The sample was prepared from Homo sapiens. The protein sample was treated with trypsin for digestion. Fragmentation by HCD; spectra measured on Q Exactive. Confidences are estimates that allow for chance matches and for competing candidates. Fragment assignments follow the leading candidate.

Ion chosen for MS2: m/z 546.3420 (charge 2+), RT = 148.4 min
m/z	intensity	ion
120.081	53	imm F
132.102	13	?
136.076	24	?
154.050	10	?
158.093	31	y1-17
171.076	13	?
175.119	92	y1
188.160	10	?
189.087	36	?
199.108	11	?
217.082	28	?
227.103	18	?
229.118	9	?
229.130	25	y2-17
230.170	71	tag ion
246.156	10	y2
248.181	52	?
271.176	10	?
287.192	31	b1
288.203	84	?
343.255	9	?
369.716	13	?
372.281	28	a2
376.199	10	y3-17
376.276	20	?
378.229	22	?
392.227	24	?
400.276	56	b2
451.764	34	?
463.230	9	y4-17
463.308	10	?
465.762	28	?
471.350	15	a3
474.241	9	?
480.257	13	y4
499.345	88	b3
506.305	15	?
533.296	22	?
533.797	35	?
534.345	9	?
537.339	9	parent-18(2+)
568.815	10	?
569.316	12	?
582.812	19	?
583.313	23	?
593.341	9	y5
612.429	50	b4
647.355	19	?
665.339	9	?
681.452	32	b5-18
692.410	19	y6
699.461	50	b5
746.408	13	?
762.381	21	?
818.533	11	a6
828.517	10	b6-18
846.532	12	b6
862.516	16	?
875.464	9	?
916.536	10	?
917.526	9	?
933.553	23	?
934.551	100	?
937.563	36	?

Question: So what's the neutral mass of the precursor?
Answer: It is 1090.669 Da, since (m/z − 1.00728) × 2 gives that value.

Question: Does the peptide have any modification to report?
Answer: Yes, the peptide carries a TMT 6/10/11-plex tag on the N-terminus.

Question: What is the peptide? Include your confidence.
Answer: (tmt)-GIVISFAR
How sure: very high

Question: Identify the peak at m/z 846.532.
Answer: The ion b6 accounts for m/z 846.532: the first 6 residues (GIVISF), charge 1+.

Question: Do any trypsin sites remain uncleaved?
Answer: No missed cleavages.